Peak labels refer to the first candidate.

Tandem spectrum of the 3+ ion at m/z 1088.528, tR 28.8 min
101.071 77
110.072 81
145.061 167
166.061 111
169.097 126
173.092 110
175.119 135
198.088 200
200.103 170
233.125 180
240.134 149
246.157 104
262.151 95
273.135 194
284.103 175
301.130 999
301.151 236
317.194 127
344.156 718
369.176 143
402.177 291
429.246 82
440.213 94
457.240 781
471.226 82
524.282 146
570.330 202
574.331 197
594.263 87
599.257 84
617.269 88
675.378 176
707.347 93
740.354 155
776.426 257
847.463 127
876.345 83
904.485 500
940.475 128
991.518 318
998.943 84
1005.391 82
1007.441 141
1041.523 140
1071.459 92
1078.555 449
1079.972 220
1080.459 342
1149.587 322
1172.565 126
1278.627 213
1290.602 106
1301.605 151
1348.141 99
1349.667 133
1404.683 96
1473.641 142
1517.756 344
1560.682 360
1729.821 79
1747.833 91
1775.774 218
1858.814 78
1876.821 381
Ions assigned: 175.119 (y1 +R), 246.157 (y2 +A), 317.194 (y3 +A), 574.331 (y6 +GTV), 675.378 (y7 +T), 776.426 (y8 +T), 847.463 (y9 +A), 904.485 (y10 +G), 991.518 (y11 +S), 1078.555 (y12 +S), 1149.587 (y13 +A), 1278.627 (y14 +E), 1349.667 (y15 +A), 1517.756 (y17 +PA), 1747.833 (y19 +ET), 145.061 (b1 +[Carbamyl]-T), 344.156 (b3 +AQ), 457.240 (b4 +I), 570.330 (b5 +I), 198.088 (b2-18), 440.213 (b4-17), 1729.821 (b15-17), 429.246 (a4), 169.097 (PA internal), 173.092 (AT internal), 200.103 (AQ internal), 240.134 (PAA internal), 369.176 (PAAE internal), 101.071 (immonium Q), 110.072 (immonium H)
Peptide matches:
  [Carbamyl]-TAQIIVNNEHPQQETPAAEASSGATTGTVAAR (0.90)
Modifications: carbamylation on the N-terminus
Formula: C134H219N43O52
Theoretical neutral mass: 3262.5814 Da
Explained intensity: 52%
Backbone bonds with an ion: 19 of 31
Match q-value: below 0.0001
Neutral mass: 3262.562 Da

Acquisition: Species sampled: Mus musculus. A biotinylated, photoreactive chemoproteomics probe mimicking the osteogenic oxysterol 20(S)-hydroxycholesterol was used to map its protein interactors in membranes of living mouse fibroblasts. Probe pulldowns with competition by 20(S)-hydroxycholesterol and related sterols were quantified by TMT multiplexing or label-free analysis. The sample: strain: NIH3T3; material: cell lysate; extract: biotinylated 20(S)-hydroxycholesterol probe pulldown. Digest: trypsin. The fragments were produced by HCD.